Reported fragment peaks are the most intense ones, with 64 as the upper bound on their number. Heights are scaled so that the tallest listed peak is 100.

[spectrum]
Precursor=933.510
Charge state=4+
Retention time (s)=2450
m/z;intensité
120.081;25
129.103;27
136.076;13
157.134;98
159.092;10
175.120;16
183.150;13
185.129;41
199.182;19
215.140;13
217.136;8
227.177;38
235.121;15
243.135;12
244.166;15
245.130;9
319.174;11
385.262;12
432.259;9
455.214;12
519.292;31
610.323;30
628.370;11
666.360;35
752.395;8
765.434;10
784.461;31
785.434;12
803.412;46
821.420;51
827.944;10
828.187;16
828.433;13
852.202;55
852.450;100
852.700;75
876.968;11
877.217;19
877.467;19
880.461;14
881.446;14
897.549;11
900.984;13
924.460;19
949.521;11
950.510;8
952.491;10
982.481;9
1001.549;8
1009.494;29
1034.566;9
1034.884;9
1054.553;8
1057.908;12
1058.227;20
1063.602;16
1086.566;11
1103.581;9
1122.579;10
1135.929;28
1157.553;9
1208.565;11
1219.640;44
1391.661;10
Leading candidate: IIVPHAEELEIISRVEPTVPPEWFKPYADTVR
Match confidence: 60%
Measured neutral mass: 3730.011 Da
Labelled peaks: 120.081 (imm(F)) | 136.076 (imm(Y)) | 159.092 (imm(W)) | 175.120 (y1) | 199.182 (a2) | 227.177 (b2) | 803.412 (y13(2+)) | 821.420 (y7) | 852.202 (y29(4+)) | 852.450 (y29(4+) M+1) | 852.700 (y29(4+) M+2) | 876.968 (y30(4+)) | 877.217 (y30(4+) M+1) | 877.467 (y30(4+) M+2) | 949.521 (y8) | 1063.602 (b19(2+)) | 1103.581 (y28(3+)) | 1135.929 (y29(3+))

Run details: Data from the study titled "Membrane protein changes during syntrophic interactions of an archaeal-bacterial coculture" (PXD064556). Species listed for the study: Nitratidesulfovibrio vulgaris str. Hildenborough and Methanococcus maripaludis S2. Experimental condition: material: whole cells; medium: CCMA medium, anaerobic, 37 °C; time: stationary phase. The digesting enzyme was trypsin. How were the spectra acquired? On Orbitrap Exploris 480, using HCD.